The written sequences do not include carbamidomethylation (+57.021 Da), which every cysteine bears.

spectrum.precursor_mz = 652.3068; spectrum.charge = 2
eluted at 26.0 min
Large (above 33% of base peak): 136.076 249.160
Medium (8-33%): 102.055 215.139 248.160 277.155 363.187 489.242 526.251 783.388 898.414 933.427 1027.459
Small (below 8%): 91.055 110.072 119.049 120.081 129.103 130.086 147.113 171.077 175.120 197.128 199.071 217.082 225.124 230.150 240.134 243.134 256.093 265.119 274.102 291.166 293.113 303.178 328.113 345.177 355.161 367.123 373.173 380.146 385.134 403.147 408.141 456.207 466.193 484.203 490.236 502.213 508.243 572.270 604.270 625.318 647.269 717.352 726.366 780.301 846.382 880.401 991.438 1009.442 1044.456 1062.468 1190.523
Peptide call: LYEDGTVYDTK, high, 99%
Elemental formula: C58H86N12O22; Mass error: +0.8 ppm; Order taken from the database: none
Ions assigned: 102.055 imm E, 129.103 y1-H2O, 130.086 y1-NH3, 136.076 imm Y, 147.113 y1, 199.071 int. DT-H2O, 217.082 int. DT, 230.150 y2-H2O, 248.160 y2, 249.160 a2, 256.093 int. DGT-H2O, 265.119 int. YE-CO, 274.102 int. DGT, 277.155 b2, 293.113 int. YE, 345.177 y3-H2O, 363.187 y3, 373.173 int. DGTV, 380.146 int. YDT, 403.147 int. EDGT, 408.141 int. YED, 508.243 y4-H2O, 526.251 y4, 625.318 y5, 726.366 y6, 783.388 y7, 880.401 y8-H2O, 898.414 y8, 1009.442 y9-H2O, 1027.459 y9, 1190.523 y10
Looks chimeric with: ELESELDGEQR (2+), giving 175.120 y1, 243.134 b2, 303.178 y2, 489.242 y4, 604.270 y5, 717.352 y6, 933.427 y8, 1062.468 y9

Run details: The peptides come from proteins digested with trypsin. The fragments were produced by HCD.